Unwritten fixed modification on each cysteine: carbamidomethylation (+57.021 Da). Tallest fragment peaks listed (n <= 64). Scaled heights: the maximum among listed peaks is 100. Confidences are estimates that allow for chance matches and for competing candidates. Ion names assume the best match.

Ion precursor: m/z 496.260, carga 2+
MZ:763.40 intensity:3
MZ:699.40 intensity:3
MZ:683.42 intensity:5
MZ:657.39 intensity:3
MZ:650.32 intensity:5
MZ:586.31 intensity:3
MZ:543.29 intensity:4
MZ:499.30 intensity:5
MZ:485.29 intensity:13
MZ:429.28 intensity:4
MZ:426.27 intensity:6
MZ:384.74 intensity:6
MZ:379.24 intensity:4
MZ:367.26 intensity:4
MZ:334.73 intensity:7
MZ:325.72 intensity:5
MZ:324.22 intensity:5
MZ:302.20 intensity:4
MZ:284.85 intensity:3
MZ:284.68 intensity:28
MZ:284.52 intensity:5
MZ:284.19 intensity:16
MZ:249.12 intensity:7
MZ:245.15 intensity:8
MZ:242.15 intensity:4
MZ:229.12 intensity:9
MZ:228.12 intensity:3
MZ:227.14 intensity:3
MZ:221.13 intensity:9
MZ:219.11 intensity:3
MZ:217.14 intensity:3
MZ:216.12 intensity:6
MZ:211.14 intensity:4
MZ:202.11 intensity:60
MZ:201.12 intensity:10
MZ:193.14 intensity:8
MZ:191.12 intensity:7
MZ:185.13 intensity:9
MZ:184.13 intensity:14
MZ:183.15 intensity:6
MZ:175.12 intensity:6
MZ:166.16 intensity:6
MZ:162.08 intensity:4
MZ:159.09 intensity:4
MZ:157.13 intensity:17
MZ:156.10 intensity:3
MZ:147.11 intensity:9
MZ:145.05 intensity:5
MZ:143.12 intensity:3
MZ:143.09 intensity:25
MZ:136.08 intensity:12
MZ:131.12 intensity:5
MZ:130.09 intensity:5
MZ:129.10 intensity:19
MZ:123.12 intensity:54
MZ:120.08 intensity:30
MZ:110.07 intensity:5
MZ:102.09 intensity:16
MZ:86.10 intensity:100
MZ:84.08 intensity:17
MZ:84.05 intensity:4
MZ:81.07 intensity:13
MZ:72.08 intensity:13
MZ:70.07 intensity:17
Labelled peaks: y1 (147.11), y6 (650.32), y7 (763.40), b2 (229.12), y1-H2O (129.10), y1-NH3 (130.09), a2 (201.12), imm. K-NH3 (84.08), imm. L/I (86.10)
Leading candidate: IDIGM(ox)LADK, good
PTMs: oxidation on M5
Theoretical neutral mass: 990.5056 Da
Intensity explained: 25%
Bonds covered: 3 of 8
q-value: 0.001
Order not shown by the fragments: I1-D2, G4-D8

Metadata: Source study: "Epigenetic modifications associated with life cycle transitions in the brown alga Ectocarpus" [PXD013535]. Species of origin: Ectocarpus siliculosus. Experimental condition: strain: Ec32; material: histones from isolated nuclei; extract: acid-extracted histones, SDS-PAGE gel band, protease digest. Protease used: trypsin. MS instrument: Q Exactive HF-X | fragmentation: HCD.